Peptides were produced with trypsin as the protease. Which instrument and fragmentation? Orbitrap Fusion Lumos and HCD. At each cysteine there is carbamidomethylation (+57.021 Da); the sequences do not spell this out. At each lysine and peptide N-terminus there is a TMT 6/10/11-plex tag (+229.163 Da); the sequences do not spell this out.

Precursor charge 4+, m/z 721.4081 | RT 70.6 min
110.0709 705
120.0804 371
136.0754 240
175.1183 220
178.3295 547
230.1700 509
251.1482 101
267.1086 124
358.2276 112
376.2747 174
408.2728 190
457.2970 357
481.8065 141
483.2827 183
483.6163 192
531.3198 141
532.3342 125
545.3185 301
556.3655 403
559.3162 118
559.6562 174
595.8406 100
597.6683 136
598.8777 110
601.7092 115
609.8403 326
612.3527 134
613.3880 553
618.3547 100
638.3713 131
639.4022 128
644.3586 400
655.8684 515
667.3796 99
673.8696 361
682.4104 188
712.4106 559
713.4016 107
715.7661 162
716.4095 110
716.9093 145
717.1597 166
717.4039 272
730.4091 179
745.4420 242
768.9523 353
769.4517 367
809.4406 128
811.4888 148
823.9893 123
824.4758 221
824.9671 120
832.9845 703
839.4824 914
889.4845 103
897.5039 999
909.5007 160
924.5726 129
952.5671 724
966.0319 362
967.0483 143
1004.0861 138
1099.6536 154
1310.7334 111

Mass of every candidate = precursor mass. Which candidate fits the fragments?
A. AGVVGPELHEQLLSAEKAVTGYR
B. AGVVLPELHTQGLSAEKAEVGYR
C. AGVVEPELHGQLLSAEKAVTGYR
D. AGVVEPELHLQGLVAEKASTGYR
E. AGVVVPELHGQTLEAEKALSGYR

Select A (AGVVGPELHEQLLSAEKAVTGYR). Matches (b and y ions) = 21 for A, 6 for B, 14 for C, 9 for D and 6 for E.

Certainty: firm, 99%
Ions assigned:
imm. H	110.0709
imm. Y	136.0754
y1	175.1183
tag ion	230.1700
int. LH	251.1482
int. HE	267.1086
b2	358.2276
b3	457.2970
b9^2	545.3185
b4	556.3655
b10^2	609.8403
y9^2	612.3527
b5	613.3880
y15^3	644.3586
y10^2	655.8684
b11^2	673.8696
y11^2	712.4106
precursor-18^4	716.9093
precursor-17^4	717.1597
precursor-17^4 13C	717.4039
b12^2	730.4091
y12^2	768.9523
y12^2 13C	769.4517
y20^3	809.4406
a7	811.4888
y13-17^2	824.4758
y13^2	832.9845
b7	839.4824
y14^2	897.5039
a8	924.5726
b8	952.5671
y15^2	966.0319
y10	1310.7334